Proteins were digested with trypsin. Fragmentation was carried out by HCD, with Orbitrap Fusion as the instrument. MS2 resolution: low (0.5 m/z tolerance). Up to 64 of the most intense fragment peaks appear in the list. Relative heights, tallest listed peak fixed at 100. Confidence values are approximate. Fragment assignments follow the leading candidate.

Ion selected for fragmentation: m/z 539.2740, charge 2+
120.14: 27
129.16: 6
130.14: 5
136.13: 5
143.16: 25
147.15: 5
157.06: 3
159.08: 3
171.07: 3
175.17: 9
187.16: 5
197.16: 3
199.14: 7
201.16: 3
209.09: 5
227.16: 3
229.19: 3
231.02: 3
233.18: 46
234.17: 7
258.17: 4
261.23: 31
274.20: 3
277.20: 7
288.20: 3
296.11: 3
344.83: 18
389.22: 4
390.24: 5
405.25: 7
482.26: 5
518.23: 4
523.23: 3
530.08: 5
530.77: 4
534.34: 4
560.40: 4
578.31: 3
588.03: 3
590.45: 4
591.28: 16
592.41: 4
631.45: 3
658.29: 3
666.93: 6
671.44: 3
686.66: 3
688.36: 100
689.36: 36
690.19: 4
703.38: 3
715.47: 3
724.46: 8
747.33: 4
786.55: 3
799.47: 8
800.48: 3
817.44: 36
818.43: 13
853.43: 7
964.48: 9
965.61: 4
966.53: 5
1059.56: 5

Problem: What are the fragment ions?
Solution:
* 175.17 = y1
* 274.20 = y2
* 405.25 = y3
* 534.34 = y4
* 591.28 = y5
* 688.36 = y6
* 344.83 = y6^2+
* 817.44 = y7
* 964.48 = y8
* 261.23 = b2
* 390.24 = b3
* 157.06 = y1-H2O
* 671.44 = y6-NH3
* 799.47 = y7-H2O
* 233.18 = a2
* 120.14 = imm. F
* 592.41 = y5 iso1
* 689.36 = y6 iso1
* 818.43 = y7 iso1
* 965.61 = y8 iso1

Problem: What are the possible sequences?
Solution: LFEPGEMVR
Assignment confidence: 99%
Other contenders: n/a